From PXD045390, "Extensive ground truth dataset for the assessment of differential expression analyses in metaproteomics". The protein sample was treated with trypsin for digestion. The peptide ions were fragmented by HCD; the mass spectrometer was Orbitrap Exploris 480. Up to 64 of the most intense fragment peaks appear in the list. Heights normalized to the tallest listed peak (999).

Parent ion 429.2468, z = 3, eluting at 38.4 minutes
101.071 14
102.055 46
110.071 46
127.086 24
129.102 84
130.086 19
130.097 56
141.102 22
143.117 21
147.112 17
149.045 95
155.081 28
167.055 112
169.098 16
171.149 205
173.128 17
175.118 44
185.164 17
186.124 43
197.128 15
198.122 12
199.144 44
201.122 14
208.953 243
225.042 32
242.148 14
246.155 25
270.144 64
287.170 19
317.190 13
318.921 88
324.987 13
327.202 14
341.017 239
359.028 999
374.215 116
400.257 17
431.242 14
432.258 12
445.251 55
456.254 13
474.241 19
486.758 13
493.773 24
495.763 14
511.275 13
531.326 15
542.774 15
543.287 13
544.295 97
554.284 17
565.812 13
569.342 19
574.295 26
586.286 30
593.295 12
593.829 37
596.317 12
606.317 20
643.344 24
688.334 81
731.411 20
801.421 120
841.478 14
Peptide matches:
#1 VVTK[Carbamidomethyl]LNEAGAAR [90%]
Modifications: carbamidomethylation on K4
Chemical formula: C54H96N18O18
Precursor error: +2.8 ppm
Bonds covered: 11 of 11
Neutral mass: 1284.719 Da
Order taken from the database: none
Peaks accounted for:
m/z 102.055: imm(E)
m/z 171.149: a2+
m/z 175.118: y1+
m/z 199.144: b2+
m/z 246.155: y2+
m/z 317.190: y3+
m/z 374.215: y4+
m/z 400.257: TK[Carbamidomethyl]L internal
m/z 445.251: y5+
m/z 493.773: y9++
m/z 544.295: y10++
m/z 574.295: y6+
m/z 593.829: y11++
m/z 688.334: y7+
m/z 801.421: y8+
m/z 841.478: b7+